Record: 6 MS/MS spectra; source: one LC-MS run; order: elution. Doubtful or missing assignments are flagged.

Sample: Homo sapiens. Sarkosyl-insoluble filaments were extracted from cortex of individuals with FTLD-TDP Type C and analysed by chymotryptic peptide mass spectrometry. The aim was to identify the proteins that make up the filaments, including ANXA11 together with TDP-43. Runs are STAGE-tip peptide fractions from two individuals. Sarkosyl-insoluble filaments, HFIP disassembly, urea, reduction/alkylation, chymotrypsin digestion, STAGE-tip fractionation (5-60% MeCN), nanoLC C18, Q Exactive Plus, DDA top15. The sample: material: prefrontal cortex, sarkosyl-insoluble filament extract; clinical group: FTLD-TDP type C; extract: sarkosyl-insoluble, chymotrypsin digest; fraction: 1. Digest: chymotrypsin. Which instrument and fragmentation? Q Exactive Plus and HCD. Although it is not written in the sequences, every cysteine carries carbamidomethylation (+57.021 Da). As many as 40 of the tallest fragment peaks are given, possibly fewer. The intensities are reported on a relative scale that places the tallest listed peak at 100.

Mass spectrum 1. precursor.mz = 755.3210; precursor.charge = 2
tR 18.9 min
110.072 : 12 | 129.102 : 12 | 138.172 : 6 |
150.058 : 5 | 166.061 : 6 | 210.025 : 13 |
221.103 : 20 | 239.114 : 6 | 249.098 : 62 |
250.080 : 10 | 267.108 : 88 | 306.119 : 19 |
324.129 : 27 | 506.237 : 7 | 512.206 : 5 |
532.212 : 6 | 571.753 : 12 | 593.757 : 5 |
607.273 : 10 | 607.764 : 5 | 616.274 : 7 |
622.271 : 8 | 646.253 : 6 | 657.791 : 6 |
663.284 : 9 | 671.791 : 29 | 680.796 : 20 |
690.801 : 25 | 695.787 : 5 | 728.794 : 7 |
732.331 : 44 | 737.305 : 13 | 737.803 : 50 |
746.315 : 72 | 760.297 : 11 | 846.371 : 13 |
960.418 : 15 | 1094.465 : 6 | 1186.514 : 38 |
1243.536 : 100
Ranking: {"EHGPENNPERAEM": "99%"}
Error: -2.6 ppm
Measured neutral mass: 1508.627 Da
Interpreted peaks:
150.06 y1
506.24 y4
732.33 y6
846.37 y7
960.42 y8
1186.51 y10
593.76 y10++
1243.54 y11
622.27 y11++
690.80 y12++
267.11 b2
324.13 b3
616.27 b11++
680.80 b12++
249.10 b2-H2O
306.12 b3-H2O
532.21 b5-H2O
646.25 b6-H2O
760.30 b7-H2O
571.75 b10-H2O++
607.27 b11-H2O++
607.76 b11-NH3++
671.79 b12-H2O++
239.11 a2
746.32 precursor-H2O++
110.07 immonium H

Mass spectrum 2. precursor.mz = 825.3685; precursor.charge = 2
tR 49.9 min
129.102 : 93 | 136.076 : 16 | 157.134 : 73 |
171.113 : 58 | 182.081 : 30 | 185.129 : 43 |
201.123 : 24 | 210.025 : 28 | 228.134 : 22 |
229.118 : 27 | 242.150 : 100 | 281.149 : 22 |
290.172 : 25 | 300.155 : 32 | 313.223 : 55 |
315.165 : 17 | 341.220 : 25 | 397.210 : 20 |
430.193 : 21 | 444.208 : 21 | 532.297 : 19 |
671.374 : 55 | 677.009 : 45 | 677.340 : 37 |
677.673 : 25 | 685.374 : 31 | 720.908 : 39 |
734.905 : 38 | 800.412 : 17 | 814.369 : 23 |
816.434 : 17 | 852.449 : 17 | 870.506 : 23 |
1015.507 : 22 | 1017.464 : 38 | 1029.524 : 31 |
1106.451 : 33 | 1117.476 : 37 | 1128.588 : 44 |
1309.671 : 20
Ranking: {"ALDSGVSTM[Oxidation]NEMKSY via the M+1 peak": "50%", "ALDSGVSTMNEM[Oxidation]KSY via the M+1 peak": "35%"}
Measured neutral mass: 1648.722 Da (M+1 peak)
Interpreted peaks (top candidate):
182.08 y1
397.21 y3
1106.45 y9
185.13 b2
300.16 b3
444.21 b5
157.13 a2
136.08 immonium Y

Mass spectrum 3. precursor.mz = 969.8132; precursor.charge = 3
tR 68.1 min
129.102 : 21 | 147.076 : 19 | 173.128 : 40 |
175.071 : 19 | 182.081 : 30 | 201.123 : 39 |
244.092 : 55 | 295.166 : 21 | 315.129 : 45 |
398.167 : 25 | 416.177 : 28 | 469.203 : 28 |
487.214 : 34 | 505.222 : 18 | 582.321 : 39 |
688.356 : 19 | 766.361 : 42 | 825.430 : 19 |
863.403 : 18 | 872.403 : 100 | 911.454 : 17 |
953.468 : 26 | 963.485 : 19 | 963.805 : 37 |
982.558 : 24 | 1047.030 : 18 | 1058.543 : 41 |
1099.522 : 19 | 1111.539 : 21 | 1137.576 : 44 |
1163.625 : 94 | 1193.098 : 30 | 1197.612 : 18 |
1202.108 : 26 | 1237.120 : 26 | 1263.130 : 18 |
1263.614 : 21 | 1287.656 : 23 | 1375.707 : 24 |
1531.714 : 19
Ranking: {"SSSATAQGTPEKKEEPDPLQDKSISLY via the M+1 peak": "99%"}
Measured neutral mass: 2906.418 Da (M+1 peak)
Interpreted peaks:
182.08 y1
295.17 y2
582.32 y5
825.43 y7
1163.63 y10
1375.71 y12
688.36 y12++
1058.54 y18++
1137.58 y20++
1237.12 y22++
1287.66 y23++
911.45 y25+++
175.07 b2
505.22 b6
1531.71 b15
766.36 b15++
872.40 b17++
1263.13 b24++
1193.10 y21-NH3++
244.09 b3-H2O
315.13 b4-H2O
416.18 b5-H2O
487.21 b6-H2O
863.40 b17-H2O++
147.08 a2
963.49 precursor-H2O+++
963.81 precursor-NH3+++
173.13 internal-SI-CO
201.12 internal-SI

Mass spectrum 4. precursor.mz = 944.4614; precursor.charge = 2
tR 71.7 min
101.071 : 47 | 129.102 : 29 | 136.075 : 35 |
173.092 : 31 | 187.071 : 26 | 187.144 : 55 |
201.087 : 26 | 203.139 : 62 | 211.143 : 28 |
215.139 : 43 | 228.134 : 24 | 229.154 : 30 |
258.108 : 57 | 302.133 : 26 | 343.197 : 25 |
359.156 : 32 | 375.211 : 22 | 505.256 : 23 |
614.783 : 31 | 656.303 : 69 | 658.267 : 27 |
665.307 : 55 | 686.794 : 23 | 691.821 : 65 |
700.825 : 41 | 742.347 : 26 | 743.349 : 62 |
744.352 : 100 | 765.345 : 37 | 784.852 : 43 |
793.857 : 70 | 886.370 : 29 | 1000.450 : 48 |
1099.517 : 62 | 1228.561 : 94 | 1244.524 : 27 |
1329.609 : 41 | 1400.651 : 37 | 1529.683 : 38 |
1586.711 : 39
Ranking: {"TLQPRCEDVETAEGVAL": "99%"}
Error: +2.0 ppm
Measured neutral mass: 1886.908 Da
Interpreted peaks:
203.14 y2
215.14 b2
343.20 b3
1000.45 b8
1099.52 b9
1228.56 b10
614.78 b10++
1329.61 b11
665.31 b11++
1400.65 b12
700.83 b12++
1529.68 b13
765.35 b13++
1586.71 b14
793.86 b14++
656.30 b11-H2O++
691.82 b12-H2O++
784.85 b14-H2O++
187.14 a2
173.09 internal-TA
187.07 internal-EG
201.09 internal-AE
228.13 internal-GVA
258.11 internal-AEG
302.13 internal-ETA
359.16 internal-TAEG
101.07 immonium Q

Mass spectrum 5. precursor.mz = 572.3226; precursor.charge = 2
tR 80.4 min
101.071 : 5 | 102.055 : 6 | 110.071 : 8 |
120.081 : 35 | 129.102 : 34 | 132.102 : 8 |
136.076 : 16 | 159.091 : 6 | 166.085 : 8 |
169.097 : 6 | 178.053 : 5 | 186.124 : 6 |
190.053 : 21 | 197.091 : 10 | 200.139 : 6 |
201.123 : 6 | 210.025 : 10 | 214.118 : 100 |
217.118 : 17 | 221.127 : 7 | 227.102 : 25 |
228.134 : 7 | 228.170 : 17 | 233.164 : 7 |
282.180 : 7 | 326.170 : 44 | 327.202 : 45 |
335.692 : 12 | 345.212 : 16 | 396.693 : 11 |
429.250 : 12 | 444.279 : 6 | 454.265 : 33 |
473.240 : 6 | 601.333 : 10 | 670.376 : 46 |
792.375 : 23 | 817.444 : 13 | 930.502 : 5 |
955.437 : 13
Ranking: {"VNLFPEVKPT": "99%"}
Error: -2.5 ppm
Measured neutral mass: 1142.631 Da
Interpreted peaks:
217.12 y2
345.21 y3
444.28 y4
670.38 y6
335.69 y6++
817.44 y7
214.12 b2
327.20 b3
102.06 y1-H2O
197.09 b2-NH3
186.12 a2
200.14 internal-NL-CO
227.10 internal-PE
228.13 internal-NL
228.17 internal-VK
326.17 internal-PEV
454.27 internal-PEVK
473.24 internal-FPEV
120.08 immonium F

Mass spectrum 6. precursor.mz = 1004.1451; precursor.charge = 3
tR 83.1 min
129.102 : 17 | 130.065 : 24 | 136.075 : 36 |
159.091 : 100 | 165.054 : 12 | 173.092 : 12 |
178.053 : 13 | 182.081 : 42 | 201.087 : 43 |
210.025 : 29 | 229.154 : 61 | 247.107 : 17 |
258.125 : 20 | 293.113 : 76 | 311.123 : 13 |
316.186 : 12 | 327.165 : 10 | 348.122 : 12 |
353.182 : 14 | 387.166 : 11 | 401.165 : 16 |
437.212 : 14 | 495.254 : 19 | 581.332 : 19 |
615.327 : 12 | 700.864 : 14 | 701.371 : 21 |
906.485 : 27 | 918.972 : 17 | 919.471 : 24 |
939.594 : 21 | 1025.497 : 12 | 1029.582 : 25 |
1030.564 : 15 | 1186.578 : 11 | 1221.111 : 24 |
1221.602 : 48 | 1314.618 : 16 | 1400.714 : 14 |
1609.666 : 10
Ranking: {"YKKMGQAVPAPTGAPPGGQ[Deamidated]PDYSAAWAEY via the M+1 peak": "55%", "YKKMGQAVPAPTGAPPGGQPDYSAAWAEY via the M+2 peak": "30%"}
Measured neutral mass: 3009.413 Da (M+1 peak)
Interpreted peaks (top candidate):
182.08 y1
311.12 y2
1609.67 y15
906.49 b8
1400.71 b14
700.86 b14++
919.47 b19++
1025.50 b21++
1221.60 b25++
1314.62 b26++
293.11 y2-H2O
173.09 internal-AE-CO
201.09 internal-AE
327.17 internal-APTG
387.17 internal-WAE
495.25 internal-PAPTGA
136.08 immonium Y
159.09 immonium W
701.37 b14++ iso1